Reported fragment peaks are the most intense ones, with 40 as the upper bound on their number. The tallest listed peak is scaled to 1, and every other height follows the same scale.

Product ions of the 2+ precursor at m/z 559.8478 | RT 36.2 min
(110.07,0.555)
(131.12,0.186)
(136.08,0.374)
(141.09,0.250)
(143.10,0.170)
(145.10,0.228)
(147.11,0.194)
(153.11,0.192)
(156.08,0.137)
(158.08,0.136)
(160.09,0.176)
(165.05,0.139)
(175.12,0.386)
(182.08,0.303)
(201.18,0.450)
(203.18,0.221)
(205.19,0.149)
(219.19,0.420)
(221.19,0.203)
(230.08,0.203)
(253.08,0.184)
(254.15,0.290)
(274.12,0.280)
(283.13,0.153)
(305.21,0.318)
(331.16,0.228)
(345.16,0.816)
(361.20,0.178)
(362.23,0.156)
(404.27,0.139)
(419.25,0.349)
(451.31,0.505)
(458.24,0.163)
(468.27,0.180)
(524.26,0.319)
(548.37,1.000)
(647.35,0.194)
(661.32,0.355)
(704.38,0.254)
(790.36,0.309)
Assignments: y1 at 451.31, y2 at 548.37, b2 at 274.12, b3 at 345.16, b4 at 458.24
Peptide matches:
1. LC(cam)ALLPK(itraq8) [0.95]
Mods: carbamidomethylation on C2 and an iTRAQ 8-plex tag on K7
Calculated monoisotopic mass: 1117.6836 Da
Error: -2.3 ppm
Intensity explained: 24%
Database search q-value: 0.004
Order not shown by the fragments: L1-C2

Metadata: This sample is of Penaeus vannamei origin. The sample: material: hepatopancreas; treatment: white spot syndrome virus infection; time: 12 h post infection. The enzyme used for digestion was trypsin. Data were collected on Q Exactive HF.